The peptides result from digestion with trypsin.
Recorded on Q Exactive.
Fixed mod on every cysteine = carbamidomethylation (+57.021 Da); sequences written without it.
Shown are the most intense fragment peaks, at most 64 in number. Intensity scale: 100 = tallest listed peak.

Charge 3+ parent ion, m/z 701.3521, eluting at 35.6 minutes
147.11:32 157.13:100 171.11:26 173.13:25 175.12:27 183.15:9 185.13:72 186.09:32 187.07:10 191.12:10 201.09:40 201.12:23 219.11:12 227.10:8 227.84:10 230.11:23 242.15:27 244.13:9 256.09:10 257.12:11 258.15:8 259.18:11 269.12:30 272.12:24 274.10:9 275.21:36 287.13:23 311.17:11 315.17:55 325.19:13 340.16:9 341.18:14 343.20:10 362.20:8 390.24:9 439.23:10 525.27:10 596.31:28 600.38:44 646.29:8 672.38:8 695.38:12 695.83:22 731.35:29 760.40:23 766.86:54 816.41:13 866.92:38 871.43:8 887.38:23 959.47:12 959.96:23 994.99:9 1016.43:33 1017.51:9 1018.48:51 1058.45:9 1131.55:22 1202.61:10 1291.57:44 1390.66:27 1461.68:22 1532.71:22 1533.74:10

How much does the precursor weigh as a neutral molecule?
With 1.00728 as the proton mass, (m/z − 1.00728) × 3 = 2101.034 Da.

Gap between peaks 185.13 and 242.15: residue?
For a gap of 57.02, the match is glycine (G), with residue mass 57.02.

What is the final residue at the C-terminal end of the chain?
K, lysine.

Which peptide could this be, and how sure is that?
LAGQTVAAVCNEQCPLDKK 99%

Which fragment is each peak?
147.11 y1
275.21 y2
390.24 y3
600.38 y5
760.40 y6
1017.51 y8
1131.55 y9
1291.57 y10
646.29 y10²⁺
1390.66 y11
695.83 y11²⁺
1461.68 y12
731.35 y12²⁺
1532.71 y13
766.86 y13²⁺
816.41 y14²⁺
866.92 y15²⁺
959.47 y17²⁺
994.99 y18²⁺
185.13 b2
242.15 b3
871.43 y7-NH3
695.38 b8-NH3
157.13 a2
171.11 int VA
173.13 int TV-CO
186.09 int GQ
201.12 int TV
230.11 int QT
244.13 int DK
257.12 int AGQ
269.12 int GQT-H2O
287.13 int GQT
343.20 int TVAA

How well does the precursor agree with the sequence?
The expected m/z is 701.3505, making the error +2.3 ppm.